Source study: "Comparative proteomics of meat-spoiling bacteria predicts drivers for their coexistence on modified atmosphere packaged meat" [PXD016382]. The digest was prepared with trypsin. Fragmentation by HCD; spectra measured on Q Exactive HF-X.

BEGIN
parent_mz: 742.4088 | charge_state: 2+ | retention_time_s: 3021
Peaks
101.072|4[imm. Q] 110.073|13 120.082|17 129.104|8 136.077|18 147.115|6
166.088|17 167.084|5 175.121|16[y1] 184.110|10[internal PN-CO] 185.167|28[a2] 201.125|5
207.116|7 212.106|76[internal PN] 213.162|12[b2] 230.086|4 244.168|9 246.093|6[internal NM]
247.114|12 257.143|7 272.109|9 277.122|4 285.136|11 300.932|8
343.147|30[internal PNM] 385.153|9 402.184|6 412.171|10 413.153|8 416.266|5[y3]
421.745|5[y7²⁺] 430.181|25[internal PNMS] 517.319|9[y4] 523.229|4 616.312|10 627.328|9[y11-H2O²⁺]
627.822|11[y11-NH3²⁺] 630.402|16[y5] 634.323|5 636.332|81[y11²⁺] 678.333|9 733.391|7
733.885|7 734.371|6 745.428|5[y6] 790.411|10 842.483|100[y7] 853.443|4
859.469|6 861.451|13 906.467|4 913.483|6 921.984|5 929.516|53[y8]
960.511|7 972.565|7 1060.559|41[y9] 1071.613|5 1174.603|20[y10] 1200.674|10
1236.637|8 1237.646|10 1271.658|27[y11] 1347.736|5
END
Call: LVPNMSPDLTLQR
Match confidence: near certain
Mods: none | Elemental formula: C64H110N18O20S | Precursor error: +11.2 ppm | Cleavages seen: 10 of 12 | Stretches of unproven order: L1-V2, L11-Q12
Probably mixed in: HFEVISIENLQR (2+), giving b2 285.136, y7 859.469, y8 972.565, y10 1200.674, y11 1347.736